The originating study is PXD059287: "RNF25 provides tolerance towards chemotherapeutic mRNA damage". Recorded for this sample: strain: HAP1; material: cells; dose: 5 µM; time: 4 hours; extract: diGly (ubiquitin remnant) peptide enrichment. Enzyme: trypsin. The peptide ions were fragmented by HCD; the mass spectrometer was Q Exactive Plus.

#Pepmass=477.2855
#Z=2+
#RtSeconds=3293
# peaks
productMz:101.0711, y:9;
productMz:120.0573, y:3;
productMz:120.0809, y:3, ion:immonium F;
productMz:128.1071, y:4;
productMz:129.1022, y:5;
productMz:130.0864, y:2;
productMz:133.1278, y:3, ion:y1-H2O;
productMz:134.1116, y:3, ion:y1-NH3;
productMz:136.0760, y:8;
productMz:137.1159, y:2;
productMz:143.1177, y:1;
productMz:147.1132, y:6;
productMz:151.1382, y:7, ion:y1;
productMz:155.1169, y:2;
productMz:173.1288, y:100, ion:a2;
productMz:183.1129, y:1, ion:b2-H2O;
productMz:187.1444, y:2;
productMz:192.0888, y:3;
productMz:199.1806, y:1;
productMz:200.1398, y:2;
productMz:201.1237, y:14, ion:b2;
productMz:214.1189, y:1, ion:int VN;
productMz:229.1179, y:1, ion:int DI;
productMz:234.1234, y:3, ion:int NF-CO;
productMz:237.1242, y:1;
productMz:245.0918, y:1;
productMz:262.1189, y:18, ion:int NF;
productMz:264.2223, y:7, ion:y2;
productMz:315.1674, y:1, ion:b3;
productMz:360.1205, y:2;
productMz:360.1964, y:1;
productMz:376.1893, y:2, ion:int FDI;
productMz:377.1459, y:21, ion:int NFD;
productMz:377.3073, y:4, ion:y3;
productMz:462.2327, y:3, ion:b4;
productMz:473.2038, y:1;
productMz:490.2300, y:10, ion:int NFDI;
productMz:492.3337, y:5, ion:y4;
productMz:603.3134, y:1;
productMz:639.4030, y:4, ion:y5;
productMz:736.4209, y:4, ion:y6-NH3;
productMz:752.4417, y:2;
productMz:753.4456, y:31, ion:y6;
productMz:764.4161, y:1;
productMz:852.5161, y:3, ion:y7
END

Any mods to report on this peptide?
Yes, it bears a SILAC label on K8.

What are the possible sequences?
1. TVNFDIIK(+4) (99%)